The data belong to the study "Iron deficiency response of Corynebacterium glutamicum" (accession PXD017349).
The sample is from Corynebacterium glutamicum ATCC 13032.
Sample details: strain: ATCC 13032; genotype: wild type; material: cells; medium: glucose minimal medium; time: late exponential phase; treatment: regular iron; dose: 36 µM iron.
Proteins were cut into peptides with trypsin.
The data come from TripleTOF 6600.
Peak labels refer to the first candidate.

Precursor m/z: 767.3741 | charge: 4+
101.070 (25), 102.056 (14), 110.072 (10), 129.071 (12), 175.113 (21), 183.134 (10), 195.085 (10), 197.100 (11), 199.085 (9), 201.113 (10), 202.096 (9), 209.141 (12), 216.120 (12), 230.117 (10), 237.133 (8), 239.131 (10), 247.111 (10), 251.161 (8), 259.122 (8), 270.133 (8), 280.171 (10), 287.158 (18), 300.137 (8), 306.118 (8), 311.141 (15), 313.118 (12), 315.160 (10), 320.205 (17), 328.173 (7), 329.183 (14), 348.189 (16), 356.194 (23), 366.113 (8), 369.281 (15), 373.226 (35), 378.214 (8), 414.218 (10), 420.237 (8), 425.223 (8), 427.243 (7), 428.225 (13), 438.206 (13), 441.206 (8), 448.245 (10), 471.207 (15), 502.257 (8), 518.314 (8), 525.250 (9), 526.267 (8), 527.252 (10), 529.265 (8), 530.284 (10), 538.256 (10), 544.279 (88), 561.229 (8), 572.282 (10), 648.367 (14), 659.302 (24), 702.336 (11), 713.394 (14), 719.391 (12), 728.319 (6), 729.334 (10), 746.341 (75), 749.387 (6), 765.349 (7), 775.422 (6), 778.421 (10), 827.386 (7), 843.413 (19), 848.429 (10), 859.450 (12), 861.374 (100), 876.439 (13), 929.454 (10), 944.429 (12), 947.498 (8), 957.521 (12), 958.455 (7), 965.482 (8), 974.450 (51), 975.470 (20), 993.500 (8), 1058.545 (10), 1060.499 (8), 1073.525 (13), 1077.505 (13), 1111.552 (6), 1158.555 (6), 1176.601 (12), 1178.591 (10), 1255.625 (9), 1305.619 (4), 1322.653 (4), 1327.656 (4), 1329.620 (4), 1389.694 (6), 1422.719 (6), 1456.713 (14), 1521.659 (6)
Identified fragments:
101.07 a_2
102.06 Imm-E
110.07 Imm-H
230.12 a_3
329.18 int(VTQ)
356.19 y_3-NH3
373.23 y_3
438.21 int(HVSN)
526.27 y_5-H2O
527.25 y_5-NH3
544.28 y_5
659.30 y_6
728.32 y_7-H2O
746.34 y_7
861.37 y_8
974.45 y_9
975.47 y_18-NH3 2+
1073.53 y_10
1255.63 y_12-CH4SO
Hits:
1. GAESGGIVTQEAPIHVSNVM[+15.9949]VIDSDGNPTR | weak, 60%
2. another sequence or form | weak, 40%
Measured neutral mass: 3065.467 Da